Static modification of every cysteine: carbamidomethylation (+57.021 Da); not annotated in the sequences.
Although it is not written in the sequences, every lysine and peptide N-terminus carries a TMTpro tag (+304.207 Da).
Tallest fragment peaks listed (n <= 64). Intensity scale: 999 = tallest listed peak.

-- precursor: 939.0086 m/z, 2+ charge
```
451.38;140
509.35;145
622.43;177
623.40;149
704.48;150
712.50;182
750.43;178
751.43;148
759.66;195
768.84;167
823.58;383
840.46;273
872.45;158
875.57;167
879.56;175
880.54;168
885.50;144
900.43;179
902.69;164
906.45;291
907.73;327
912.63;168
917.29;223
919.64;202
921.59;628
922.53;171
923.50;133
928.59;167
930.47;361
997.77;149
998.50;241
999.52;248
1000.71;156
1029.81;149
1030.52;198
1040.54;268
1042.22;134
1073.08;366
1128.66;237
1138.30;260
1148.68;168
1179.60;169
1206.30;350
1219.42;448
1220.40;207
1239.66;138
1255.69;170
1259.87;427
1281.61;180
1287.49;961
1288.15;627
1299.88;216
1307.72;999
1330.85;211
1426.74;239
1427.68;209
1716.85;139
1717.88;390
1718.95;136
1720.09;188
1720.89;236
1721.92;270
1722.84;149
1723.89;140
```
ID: FGIQEGTQCTK
Assignment confidence: near certain
Alternative assignments: none close
Modified residues: only the fixed ones
Elemental formula: C69[13C]14H135N17[15N]4O25S
Calculated mass: 1876.0010 Da
Mass error: +0.9 ppm
Neutral mass: 1876.003 Da
Order not shown by the fragments: F1-G2, G6-T7, C9-T10
Peak identities:
* 451.38 = y1
* 712.50 = y3
* 840.46 = y4
* 998.50 = y6
* 1255.69 = y8
* 509.35 = b2
* 622.43 = b3
* 750.43 = b4
* 879.56 = b5
* 1426.74 = b10
* 1148.68 = b8-NH3
* 1307.72 = b9-H2O
* 930.47 = precursor-H2O++
* 1427.68 = b10 iso1

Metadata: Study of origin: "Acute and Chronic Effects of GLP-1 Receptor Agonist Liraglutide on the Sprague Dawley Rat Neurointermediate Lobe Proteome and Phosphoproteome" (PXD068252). Origin (species): Rattus norvegicus. Sample conditions: material: neurointermediate lobe of pituitary; strain: Sprague Dawley; fraction: 10. Digestion enzyme: trypsin. These are CID spectra acquired on Orbitrap Fusion Lumos. Fragment masses are of low resolution, good to about 0.5 m/z.